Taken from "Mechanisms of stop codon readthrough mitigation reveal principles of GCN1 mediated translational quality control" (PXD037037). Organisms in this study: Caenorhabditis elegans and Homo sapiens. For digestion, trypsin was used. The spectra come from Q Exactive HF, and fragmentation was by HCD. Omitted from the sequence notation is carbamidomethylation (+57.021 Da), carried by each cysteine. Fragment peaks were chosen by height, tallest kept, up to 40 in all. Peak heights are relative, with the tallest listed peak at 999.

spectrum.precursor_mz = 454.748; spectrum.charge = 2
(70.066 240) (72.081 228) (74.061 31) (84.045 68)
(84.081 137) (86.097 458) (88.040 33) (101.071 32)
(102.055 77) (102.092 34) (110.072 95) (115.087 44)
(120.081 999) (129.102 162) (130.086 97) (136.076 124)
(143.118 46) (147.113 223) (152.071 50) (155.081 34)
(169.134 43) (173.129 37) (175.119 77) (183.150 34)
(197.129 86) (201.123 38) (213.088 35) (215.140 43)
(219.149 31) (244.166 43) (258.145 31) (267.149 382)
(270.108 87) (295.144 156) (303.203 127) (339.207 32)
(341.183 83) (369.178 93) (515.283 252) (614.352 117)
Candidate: FFVPDGVK
Probability correct: 0.98
Monoisotopic mass: 907.4804 Da
Bonds covered: 4 of 7
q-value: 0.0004
Precursor neutral mass: 907.481 Da
Stretches of unproven order: P4-D5, G6-V7
Assignments: 70.066 -> immonium P, 72.081 -> immonium V, 84.081 -> immonium K-NH3, 88.040 -> immonium D, 120.081 -> immonium F, 129.102 -> y1-H2O, 130.086 -> y1-NH3, 147.113 -> y1, 169.134 -> int VP-CO, 197.129 -> int VP, 213.088 -> int PD, 258.145 -> y5²⁺, 267.149 -> a2, 270.108 -> int PDG, 295.144 -> b2, 303.203 -> y3, 369.178 -> int VPDG, 515.283 -> y5, 614.352 -> y6